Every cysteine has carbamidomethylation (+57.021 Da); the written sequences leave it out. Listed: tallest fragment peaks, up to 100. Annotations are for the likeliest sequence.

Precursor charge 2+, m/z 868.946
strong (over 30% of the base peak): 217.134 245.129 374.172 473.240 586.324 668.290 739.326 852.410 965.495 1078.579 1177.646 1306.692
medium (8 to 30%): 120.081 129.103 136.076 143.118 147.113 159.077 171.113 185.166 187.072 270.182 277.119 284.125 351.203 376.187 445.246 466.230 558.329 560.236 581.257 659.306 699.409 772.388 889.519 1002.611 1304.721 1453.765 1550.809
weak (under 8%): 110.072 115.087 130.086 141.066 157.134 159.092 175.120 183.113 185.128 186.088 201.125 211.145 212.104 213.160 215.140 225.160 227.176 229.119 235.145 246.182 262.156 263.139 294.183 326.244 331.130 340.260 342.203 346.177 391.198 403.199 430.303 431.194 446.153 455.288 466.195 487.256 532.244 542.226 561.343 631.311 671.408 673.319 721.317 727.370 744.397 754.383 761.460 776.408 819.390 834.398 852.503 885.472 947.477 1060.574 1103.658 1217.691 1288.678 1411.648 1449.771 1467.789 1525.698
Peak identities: 147.11 -> y1, 294.18 -> y2, 351.20 -> y3, 466.23 -> y4, 581.26 -> y5, 668.29 -> y6, 739.33 -> y7, 852.41 -> y8, 965.50 -> y9, 1078.58 -> y10, 1177.65 -> y11, 1306.69 -> y12, 1453.77 -> y13, 1550.81 -> y14, 187.07 -> b2, 284.13 -> b3, 431.19 -> b4, 560.24 -> b5, 659.31 -> b6, 772.39 -> b7, 885.47 -> b8, 129.10 -> y1-H2O, 130.09 -> y1-NH3, 721.32 -> y7-H2O, 834.40 -> y8-H2O, 947.48 -> y9-H2O, 1060.57 -> y10-H2O, 1288.68 -> y12-H2O, 542.23 -> b5-H2O, 754.38 -> b7-H2O, 159.08 -> a2, 403.20 -> a4, 532.24 -> a5, 631.31 -> a6, 744.40 -> a7, 157.13 -> internal IA-CO, 185.13 -> internal IA, 185.17 -> internal VL-CO, 201.13 -> internal EV-CO, 213.16 -> internal VL, 217.13 -> internal PF-CO, 227.18 -> internal LI, 229.12 -> internal EV, 245.13 -> internal PF, 277.12 -> internal FE, 326.24 -> internal VLI, 340.26 -> internal LII, 342.20 -> internal EVL, 374.17 -> internal Q[Deamidated]PF, 376.19 -> internal FEV, 455.29 -> internal EVLI, 473.24 -> internal PFEV, 586.32 -> internal PFEVL, 699.41 -> internal PFEVLI, 120.08 -> F immonium
Top candidate: GQ[Deamidated]PFEVLIIASDDGFK, 99%
Modified residues: deamidation on Q2
Backbone bonds with an ion: 14 of 15
Source protein: Galectin-7 (LGALS7, P47929)
Taxon: Homo sapiens
Residues the ladder does not order: G1-Q2

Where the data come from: The sample originates from Homo sapiens. The protein sample was treated with trypsin for digestion. Fragmentation | HCD.